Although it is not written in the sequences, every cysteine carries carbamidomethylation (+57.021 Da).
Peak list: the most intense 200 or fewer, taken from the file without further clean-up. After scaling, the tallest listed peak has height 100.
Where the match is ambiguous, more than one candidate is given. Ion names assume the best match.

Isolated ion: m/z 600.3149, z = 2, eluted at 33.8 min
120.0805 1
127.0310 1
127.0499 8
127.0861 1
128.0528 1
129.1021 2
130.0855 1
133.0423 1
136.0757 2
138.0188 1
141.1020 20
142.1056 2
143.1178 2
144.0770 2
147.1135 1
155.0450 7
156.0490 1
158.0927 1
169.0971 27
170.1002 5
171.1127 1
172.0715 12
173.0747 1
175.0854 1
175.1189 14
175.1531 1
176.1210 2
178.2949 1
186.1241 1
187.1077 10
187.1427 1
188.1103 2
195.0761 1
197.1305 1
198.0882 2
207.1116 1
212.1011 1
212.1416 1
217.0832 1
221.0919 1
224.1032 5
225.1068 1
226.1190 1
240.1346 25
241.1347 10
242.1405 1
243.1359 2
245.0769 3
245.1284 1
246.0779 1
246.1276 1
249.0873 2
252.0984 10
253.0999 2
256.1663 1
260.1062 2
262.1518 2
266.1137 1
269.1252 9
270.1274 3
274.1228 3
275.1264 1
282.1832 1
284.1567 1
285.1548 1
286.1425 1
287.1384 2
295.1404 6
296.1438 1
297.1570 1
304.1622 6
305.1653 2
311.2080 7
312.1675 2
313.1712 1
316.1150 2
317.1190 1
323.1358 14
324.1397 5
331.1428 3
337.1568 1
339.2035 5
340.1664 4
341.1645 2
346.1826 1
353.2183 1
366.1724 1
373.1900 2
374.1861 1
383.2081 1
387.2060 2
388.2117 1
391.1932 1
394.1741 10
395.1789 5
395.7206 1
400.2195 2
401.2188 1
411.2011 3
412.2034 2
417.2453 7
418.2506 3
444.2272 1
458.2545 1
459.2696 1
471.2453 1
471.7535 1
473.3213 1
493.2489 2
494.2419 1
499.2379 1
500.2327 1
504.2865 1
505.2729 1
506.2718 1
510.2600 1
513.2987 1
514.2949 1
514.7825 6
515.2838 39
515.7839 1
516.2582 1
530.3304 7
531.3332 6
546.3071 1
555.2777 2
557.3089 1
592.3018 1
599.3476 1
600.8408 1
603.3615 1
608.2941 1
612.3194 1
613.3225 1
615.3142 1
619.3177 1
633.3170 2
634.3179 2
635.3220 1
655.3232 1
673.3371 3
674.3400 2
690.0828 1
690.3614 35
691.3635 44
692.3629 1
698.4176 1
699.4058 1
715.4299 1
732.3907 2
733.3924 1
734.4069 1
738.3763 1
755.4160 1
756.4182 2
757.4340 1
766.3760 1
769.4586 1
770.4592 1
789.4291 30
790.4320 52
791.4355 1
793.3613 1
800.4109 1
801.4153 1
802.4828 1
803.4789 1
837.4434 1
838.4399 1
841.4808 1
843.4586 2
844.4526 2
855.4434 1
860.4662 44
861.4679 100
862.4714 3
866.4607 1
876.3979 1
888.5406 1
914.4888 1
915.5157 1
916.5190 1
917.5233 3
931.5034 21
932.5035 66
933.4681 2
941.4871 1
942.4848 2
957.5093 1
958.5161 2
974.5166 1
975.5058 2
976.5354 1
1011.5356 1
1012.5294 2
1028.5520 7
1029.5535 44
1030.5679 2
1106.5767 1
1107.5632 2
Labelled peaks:
- 133.0423: immonium C(cam)
- 144.0770: a2
- 155.0450: b2-NH3
- 156.0490: b2-NH3 iso1
- 158.0927: y1-NH3
- 172.0715: b2
- 173.0747: b2 iso1
- 175.1189: y1
- 176.1210: y1 iso1
- 240.1346: PAA internal
- 252.0984: b3-NH3
- 253.0999: b3-NH3 iso1
- 269.1252: b3
- 270.1274: b3 iso1
- 287.1384: y2-NH3
- 304.1622: y2
- 305.1653: y2 iso1
- 323.1358: b4-NH3
- 324.1397: b4-NH3 iso1
- 331.1428: AVC internal
- 339.2035: PAAV internal
- 373.1900: VCL internal
- 387.2060: CLL internal
- 388.2117: CLL internal iso1
- 394.1741: b5-NH3
- 395.1789: b5-NH3 iso1
- 400.2195: y3-NH3
- 411.2011: b5
- 412.2034: b5 iso1
- 417.2453: y3
- 418.2506: y3 iso1
- 444.2272: AVCL internal
- 506.2718: y9-NH3^2
- 513.2987: y4-NH3
- 514.7825: y9^2
- 530.3304: y4
- 612.3194: PAAVCL internal
- 673.3371: y5-NH3
- 674.3400: y5-NH3 iso1
- 690.3614: y5
- 789.4291: y6
- 860.4662: y7
- 931.5034: y8
- 1011.5356: y9-NH3
- 1028.5520: y9
Potential peptides: {"GNPAAVCLLER": "99%"}
Modifications: only the fixed ones; Formula: C50H86N16O16S; Precursor mass error: +2.0 ppm; Matched intensity: 34%; Measured neutral mass: 1198.615 Da

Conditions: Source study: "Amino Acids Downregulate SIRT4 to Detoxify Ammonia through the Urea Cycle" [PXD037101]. Origin (species): Mus musculus. Recorded for this sample: material: liver; extract: carbamyl-lysine peptide immunoenrichment. Proteins were digested with trypsin. The instrument in this experiment was Orbitrap Fusion Lumos; ions were fragmented by HCD.